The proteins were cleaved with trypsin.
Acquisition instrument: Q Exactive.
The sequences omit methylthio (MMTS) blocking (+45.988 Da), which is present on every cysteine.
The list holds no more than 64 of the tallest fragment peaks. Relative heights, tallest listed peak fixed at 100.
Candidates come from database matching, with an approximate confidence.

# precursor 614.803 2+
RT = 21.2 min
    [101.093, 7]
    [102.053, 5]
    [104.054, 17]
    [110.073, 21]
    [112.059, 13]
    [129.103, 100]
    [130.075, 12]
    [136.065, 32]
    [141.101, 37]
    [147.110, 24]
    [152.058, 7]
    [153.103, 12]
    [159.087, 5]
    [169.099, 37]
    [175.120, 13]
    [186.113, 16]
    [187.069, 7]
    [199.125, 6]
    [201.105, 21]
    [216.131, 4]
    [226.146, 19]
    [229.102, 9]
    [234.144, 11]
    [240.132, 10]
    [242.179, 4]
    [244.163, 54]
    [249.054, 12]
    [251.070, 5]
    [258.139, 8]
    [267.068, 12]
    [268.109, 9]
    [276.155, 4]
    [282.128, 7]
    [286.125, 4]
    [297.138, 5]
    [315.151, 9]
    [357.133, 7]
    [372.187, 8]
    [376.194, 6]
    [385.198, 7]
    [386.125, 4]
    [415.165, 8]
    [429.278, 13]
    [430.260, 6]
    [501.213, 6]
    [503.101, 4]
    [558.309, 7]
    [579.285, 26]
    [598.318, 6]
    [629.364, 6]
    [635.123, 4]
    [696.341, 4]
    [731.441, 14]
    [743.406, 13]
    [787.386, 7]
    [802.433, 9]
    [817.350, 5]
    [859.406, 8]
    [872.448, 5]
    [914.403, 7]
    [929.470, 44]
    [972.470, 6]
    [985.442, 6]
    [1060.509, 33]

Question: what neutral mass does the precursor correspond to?
First m/z − 1.00728, then × 2: 1227.591 Da.

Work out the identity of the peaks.
244.16 is y2, 429.28 is y4, 629.36 is y6, 743.41 is y7, 872.45 is y8, 929.47 is y9, 1060.51 is y10, 579.29 is y11²⁺, 169.10 is b2, 985.44 is b10, 129.10 is y1-H2O, 282.13 is b3-H2O, 141.10 is a2, 286.13 is internal PMG, 415.17 is internal PMGE, 104.05 is immonium M

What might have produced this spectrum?
APMGENAEGKPK
Estimated confidence: secure, 99%